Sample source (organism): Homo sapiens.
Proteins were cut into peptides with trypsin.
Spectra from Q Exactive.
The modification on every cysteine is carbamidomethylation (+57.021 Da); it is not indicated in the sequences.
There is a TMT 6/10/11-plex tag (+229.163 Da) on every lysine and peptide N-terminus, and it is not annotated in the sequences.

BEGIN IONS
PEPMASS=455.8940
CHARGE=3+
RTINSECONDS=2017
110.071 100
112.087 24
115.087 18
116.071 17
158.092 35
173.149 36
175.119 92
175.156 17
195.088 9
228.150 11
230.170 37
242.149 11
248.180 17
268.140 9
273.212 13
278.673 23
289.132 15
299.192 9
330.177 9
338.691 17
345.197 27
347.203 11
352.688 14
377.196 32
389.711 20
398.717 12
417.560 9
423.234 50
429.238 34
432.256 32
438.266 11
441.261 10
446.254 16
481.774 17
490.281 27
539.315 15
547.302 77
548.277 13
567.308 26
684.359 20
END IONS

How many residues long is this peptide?
Length: 9 residues.

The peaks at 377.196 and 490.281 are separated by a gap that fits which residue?
Taking the difference yields 113.085, in agreement with leucine or isoleucine (L/I), residue mass 113.084.

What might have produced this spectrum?
S(+79.97)REHGIAMR
Match confidence: very high
Next best: none

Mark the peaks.
  110.071 imm(H)
  112.087 imm(R-NH3)
  158.092 y1-NH3
  175.119 y1
  195.088 internal-HG
  228.150 b2-H3PO4++
  230.170 cleaved tag
  242.149 internal-GIA
  289.132 y2-NH3
  377.196 y3
  389.711 b5-H3PO4++
  423.234 parent-H3PO4+++
  446.254 b6-H3PO4++
  481.774 b7-H3PO4++
  490.281 y4
  547.302 y5
  684.359 y6